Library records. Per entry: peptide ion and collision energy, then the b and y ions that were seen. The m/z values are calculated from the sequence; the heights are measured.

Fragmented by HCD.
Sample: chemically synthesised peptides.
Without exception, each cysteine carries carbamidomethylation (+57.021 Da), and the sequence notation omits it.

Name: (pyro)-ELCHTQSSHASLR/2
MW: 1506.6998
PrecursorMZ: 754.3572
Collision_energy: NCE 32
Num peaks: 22
175.119 42 y1+
288.203 7 y2+
375.235 34 y3+
385.154 9 b3+
446.272 34 y4+
522.213 44 b4+
562.284 43 y10++
583.331 24 y5+
610.759 8 b11++
623.261 35 b5+
642.299 25 y11++
670.363 37 y6+
751.319 22 b6+
757.395 81 y7+
838.351 10 b7+
885.454 74 y8+
925.383 7 b8+
986.501 100 y9+
1062.442 7 b9+
1123.560 18 y10+
1133.479 6 b10+
1283.591 5 y11+

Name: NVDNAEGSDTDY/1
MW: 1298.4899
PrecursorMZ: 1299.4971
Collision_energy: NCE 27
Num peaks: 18
214.119 22 b2+
329.146 13 b3+
398.156 5 y3+
443.188 26 b4+
513.183 6 y4+
514.226 100 b5+
600.215 8 y5+
643.268 63 b6+
657.236 30 y6+
700.290 14 b7+
786.279 62 y7+
787.322 20 b8+
857.316 38 y8+
902.349 24 b9+
971.359 14 y9+
1003.396 21 b10+
1086.386 9 y10+
1118.423 24 b11+

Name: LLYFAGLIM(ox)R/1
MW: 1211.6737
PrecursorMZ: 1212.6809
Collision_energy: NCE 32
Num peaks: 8
175.119 83 y1+
227.175 25 b2+
390.239 38 b3+
537.307 19 b4+
608.344 15 b5+
665.366 100 b6+
778.450 93 b7+
891.534 28 b8+

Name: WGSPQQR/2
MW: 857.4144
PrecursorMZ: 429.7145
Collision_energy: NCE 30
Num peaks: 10
175.119 11 y1+
244.108 12 b2+
264.648 12 y4++
303.178 7 y2+
308.164 3 y5++
331.140 6 b3+
431.236 7 y3+
528.289 59 y4+
615.321 33 y5+
672.342 100 y6+

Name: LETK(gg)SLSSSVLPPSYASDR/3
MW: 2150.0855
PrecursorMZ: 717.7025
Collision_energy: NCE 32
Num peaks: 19
175.119 13 y1+
243.134 7 b2+
344.182 2 b3+
398.185 10 y7++
446.712 62 y8++
448.215 4 y4+
503.254 3 y9++
611.278 4 y5+
673.352 4 b5+
698.310 10 y6+
786.436 3 b6+
795.363 34 y7+
873.468 5 b7+
892.416 100 y8+
960.500 3 b8+
1005.500 12 y9+
1047.532 5 b9+
1146.600 6 b10+
1259.684 3 b11+

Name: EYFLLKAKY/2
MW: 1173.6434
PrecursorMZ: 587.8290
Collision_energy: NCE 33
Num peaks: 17
182.081 48 y1+
293.113 100 b2+
310.176 47 y2+
368.242 10 y6++
381.213 43 y3+
440.182 41 b3+
441.776 40 y7++
497.292 7 b8++
509.308 90 y4+
523.308 13 y8++
553.266 11 b4+
622.392 97 y5+
666.350 4 b5+
735.476 78 y6+
865.482 12 b7+
882.545 89 y7+
993.577 6 b8+

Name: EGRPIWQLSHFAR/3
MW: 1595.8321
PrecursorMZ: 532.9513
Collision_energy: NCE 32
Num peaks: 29
175.119 10 y1+
246.156 8 y2+
265.645 26 y4++
309.161 21 y5++
343.172 10 b3+
365.703 11 y6++
370.198 7 b6++
393.224 37 y3+
429.733 2 y7++
434.227 25 b7++
440.225 1 b4+
490.769 5 b8++
522.772 7 y8++
530.283 53 y4+
534.285 3 b9++
553.309 44 b5+
602.815 3 b10++
617.315 100 y5+
627.841 7 y10++
676.349 2 b11++
711.867 1 b12++
730.399 61 y6+
734.402 4 y12++
739.389 38 b6+
858.458 17 y7+
867.447 41 b7+
980.531 8 b8+
1044.537 3 y8+
1067.563 8 b9+

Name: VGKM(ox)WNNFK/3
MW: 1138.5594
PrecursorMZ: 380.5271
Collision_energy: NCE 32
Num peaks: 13
147.113 72 y1+
157.097 7 b2+
285.192 4 b3+
294.181 57 y2+
408.224 58 y3+
428.195 6 y6++
432.228 3 b4+
492.242 21 y7++
520.753 46 y8++
522.267 63 y4+
618.307 4 b5+
708.346 100 y5+
855.382 63 y6+

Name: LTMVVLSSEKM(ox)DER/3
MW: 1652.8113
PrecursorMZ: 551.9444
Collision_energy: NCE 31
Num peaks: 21
175.119 13 y1+
215.139 58 b2+
304.162 99 y2+
346.180 3 b3+
419.188 6 y3+
445.248 8 b4+
455.700 6 y7++
499.216 35 y8++
555.758 59 y9++
566.224 10 y4+
605.293 94 y10++
654.827 68 y11++
694.319 15 y5+
720.347 100 y12++
770.871 52 y13++
823.361 13 y6+
910.393 25 y7+
997.425 57 y8+
1110.510 38 y9+
1209.578 13 y10+
1308.646 2 y11+

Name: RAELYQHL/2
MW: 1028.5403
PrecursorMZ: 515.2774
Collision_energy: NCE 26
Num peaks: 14
132.102 1 y1+
269.161 39 y2+
317.171 2 b5++
357.188 4 b3+
381.201 3 b6++
397.219 3 y3+
449.730 57 b7++
470.272 9 b4+
560.283 2 y4+
633.336 18 b5+
673.367 1 y5+
761.394 100 b6+
873.446 1 y7+
898.453 3 b7+

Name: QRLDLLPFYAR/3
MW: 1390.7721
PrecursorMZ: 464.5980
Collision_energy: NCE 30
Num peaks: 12
175.119 8 y1+
246.156 3 y2+
257.143 4 b4++
313.685 2 b5++
327.174 40 y5++
409.219 23 y3+
513.278 51 b4+
556.288 30 y4+
609.338 3 b10++
626.362 84 b5+
653.341 100 y5+
739.446 27 b6+